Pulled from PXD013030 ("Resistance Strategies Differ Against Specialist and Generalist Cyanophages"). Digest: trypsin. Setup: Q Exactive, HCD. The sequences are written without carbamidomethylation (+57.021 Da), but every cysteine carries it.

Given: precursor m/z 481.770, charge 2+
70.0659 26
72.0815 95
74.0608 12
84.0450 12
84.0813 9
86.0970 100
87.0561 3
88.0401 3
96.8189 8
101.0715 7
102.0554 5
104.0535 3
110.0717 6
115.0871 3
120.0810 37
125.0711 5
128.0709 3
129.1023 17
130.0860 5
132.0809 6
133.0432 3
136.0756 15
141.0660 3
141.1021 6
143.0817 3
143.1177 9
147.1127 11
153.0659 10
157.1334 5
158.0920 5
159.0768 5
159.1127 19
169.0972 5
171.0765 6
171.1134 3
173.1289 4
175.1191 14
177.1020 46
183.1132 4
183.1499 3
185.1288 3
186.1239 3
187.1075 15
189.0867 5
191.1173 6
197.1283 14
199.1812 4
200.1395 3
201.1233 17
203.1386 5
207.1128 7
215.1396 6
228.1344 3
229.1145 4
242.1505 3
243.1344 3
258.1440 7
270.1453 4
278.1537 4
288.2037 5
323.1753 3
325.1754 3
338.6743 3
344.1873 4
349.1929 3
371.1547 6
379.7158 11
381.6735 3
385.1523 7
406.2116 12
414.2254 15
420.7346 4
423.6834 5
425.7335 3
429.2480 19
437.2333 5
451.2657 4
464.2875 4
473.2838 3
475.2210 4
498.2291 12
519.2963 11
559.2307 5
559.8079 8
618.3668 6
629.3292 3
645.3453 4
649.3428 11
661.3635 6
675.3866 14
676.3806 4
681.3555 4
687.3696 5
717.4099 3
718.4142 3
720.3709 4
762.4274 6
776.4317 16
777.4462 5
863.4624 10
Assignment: VSTGVIGAMK
How sure: almost certain, 99%
Modifications: none | Elemental formula: C41H75N11O13S | Explained intensity: 42% | Bonds covered: 9 of 9 | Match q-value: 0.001 | Observed mass: 961.525 Da | Cleavage: one end was not made by the enzyme | Residues whose order the peaks leave open: none
Peak assignments: {"immonium V": 72.0815, "immonium T": 74.0608, "immonium K-NH3": 84.0813, "immonium L/I": 86.0970, "immonium M": 104.0535, "y1-H2O": 129.1023, "y1-NH3": 130.0860, "y1": 147.1127, "a2": 159.1127, "b2-H2O": 169.0972, "b2": 187.1075, "internal IGA": 242.1505, "internal TGV": 258.1440, "b3-H2O": 270.1453, "y2": 278.1537, "y3": 349.1929, "y8-H2O++": 379.7158, "y4": 406.2116, "y5": 519.2963, "y6": 618.3668, "y7": 675.3866, "y8": 776.4317, "y9": 863.4624}